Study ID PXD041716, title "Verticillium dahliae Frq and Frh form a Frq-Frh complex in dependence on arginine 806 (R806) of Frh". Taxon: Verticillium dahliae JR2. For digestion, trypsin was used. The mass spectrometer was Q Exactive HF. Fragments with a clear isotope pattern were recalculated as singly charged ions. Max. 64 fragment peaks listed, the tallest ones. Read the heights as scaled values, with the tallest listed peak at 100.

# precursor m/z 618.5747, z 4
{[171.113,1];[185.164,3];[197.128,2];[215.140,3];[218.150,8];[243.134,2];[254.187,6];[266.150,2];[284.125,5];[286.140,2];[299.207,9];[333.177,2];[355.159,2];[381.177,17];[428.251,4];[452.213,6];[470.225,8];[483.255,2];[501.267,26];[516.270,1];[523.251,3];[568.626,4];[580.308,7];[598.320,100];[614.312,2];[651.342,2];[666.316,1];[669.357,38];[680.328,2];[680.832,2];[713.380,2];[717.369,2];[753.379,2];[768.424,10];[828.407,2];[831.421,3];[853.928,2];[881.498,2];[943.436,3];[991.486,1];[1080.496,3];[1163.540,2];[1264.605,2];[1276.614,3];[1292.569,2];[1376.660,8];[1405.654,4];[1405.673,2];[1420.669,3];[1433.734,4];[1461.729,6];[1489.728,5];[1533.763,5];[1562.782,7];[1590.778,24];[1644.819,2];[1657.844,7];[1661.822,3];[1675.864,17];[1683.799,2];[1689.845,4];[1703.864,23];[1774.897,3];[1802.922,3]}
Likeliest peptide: (+57.02)-LKEGEVDDHKGPVELVAPPADAK
P(correct): 90%
Lower-ranked matches: none close
Modifications: carbamidomethylation on the N-terminus
Calculated monoisotopic mass: 2470.2704 Da
Mass error: -0.3 ppm
Bonds covered: 16 of 22
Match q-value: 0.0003
Residues the ladder does not order: G4-E5, K10-V13, P19-A20, A22-K23
What each peak is:
ion	m/z
b1	171.113
internal PV	197.128
internal EL-CO	215.140
y2	218.150
internal EL	243.134
internal APP	266.150
internal PAD	284.125
internal GEV	286.140
b2	299.207
y3	333.177
internal PADA	355.159
internal PPAD	381.177
b3	428.251
internal PPADA	452.213
y5-H2O	483.255
y5	501.267
b15³⁺	568.626
y6-H2O	580.308
y6	598.320
b5	614.312
y7-H2O	651.342
y7	669.357
b6	713.380
y8	768.424
b7	828.407
b8	943.436
b9	1080.496
a13	1433.734
b13	1461.729
a14	1562.782
b14	1590.778
a15	1675.864
b15	1703.864
b16	1802.922